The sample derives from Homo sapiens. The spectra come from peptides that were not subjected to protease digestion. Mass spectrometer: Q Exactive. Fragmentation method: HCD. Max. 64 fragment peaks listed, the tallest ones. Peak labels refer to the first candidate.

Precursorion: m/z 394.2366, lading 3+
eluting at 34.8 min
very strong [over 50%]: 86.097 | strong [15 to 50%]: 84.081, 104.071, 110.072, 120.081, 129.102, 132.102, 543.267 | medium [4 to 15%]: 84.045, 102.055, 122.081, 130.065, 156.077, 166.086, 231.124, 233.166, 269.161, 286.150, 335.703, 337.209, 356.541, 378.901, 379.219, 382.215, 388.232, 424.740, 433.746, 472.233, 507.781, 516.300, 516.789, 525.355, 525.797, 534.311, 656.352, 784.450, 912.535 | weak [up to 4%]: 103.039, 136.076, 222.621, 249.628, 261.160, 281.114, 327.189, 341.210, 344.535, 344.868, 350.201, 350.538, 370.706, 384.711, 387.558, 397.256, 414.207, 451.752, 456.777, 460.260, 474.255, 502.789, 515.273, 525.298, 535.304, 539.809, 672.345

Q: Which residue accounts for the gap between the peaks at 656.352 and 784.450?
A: The residue mass of lysine (K) is 128.095, which matches the gap of 128.098.

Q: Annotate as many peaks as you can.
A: 132.102 (y1 +L), 269.161 (y2 +H), 397.256 (y3 +K), 525.355 (y4 +K), 286.150 (b2 +RE), 472.233 (b3 +W), 543.267 (b4 +A), 656.352 (b5 +I), 784.450 (b6 +K), 912.535 (b7 +K), 456.777 (b7^2+), 525.298 (b8^2+ +H), 516.300 (b8-H2O^2+), 516.789 (b8-NH3^2+), 515.273 (a4), 388.232 (precursor-H2O^3+), 84.045 (Imm-E-H2O), 84.081 (Imm-K-NH3), 86.097 (Imm-L/I), 102.055 (Imm-E), 110.072 (Imm-H)

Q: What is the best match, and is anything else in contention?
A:
* REWAIKKHL: very high, 99%